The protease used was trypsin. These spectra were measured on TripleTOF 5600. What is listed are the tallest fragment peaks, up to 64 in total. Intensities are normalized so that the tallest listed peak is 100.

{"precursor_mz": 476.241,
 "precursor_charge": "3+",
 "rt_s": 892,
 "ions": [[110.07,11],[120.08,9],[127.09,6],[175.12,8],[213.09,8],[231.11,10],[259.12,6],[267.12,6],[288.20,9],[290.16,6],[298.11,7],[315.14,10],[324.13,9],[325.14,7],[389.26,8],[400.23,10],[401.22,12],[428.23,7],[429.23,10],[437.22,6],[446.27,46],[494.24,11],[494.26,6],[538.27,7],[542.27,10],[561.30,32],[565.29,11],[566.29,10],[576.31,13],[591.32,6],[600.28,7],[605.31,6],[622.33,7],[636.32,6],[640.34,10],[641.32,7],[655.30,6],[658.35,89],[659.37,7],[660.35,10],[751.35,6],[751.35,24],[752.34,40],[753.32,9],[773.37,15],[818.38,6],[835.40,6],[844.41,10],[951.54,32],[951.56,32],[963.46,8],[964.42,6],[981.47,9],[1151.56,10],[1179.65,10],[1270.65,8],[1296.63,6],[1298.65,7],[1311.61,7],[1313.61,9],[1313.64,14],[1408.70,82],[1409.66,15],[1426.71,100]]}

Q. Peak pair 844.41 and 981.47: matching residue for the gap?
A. The observed gap, 137.06, agrees with the residue mass of histidine (H), 137.06.

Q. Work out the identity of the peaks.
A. 110.07 -> H immonium | 120.08 -> F immonium | 175.12 -> y1 | 213.09 -> int. DP | 288.20 -> y2 | 315.14 -> b3-H2O | 324.13 -> int. HAD | 389.26 -> y3 | 428.23 -> b4-H2O | 446.27 -> y4 | 561.30 -> y5 | 565.29 -> b5-H2O | 636.32 -> b6-H2O | 640.34 -> y6-H2O | 641.32 -> y6-NH3 | 658.35 -> y6 | 751.35 -> b7-H2O | 752.34 -> b7-NH3 | 773.37 -> y7 | 844.41 -> y8 | 963.46 -> y9-H2O | 964.42 -> b9-NH3 | 981.47 -> y9 | 1151.56 -> y11 | 1298.65 -> y12 | 1426.71 -> parent

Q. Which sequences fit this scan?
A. QFGIHADPDGTIR
Conf.: 99%